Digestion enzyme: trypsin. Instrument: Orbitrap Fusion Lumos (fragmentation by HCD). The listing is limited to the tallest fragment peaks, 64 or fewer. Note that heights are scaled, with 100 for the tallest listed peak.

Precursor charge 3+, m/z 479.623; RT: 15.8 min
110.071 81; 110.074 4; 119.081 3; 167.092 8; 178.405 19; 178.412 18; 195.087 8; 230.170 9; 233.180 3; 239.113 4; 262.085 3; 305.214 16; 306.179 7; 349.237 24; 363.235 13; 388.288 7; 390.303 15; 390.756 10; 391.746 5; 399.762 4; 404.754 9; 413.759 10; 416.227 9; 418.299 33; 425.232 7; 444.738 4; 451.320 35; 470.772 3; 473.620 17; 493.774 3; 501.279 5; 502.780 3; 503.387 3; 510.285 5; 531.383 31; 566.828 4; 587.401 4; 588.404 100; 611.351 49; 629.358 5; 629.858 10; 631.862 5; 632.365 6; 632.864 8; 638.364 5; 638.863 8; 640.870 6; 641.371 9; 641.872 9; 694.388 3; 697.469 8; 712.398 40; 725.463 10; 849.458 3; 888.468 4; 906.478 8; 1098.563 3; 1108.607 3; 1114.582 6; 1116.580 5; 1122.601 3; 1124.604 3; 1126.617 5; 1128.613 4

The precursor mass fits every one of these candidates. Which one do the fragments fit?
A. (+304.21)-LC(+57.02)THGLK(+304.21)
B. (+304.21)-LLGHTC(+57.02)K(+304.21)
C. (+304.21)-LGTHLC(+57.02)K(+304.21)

B, that is, (+304.21)-LLGHTC(+57.02)K(+304.21).

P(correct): 99%
Identified fragments:
ion	m/z
imm H	110.071
internal-GH-28	167.092
internal-GH	195.087
internal-HT	239.113
internal-TC(+57.02)	262.085
intact tag	305.214
y2^2	306.179
b4^2	363.235
a1	390.303
b5-18^2	404.754
b5^2	413.759
y4-18^2	416.227
b1	418.299
y4^2	425.232
y5-18^2	444.738
y1	451.320
parent-18^3	473.620
b6^2	493.774
y6-18^2	501.279
a2	503.387
y6^2	510.285
b2	531.383
b3	588.404
y2	611.351
y3-18	694.388
a4	697.469
y3	712.398
b4	725.463
y4	849.458
y5-18	888.468
y5	906.478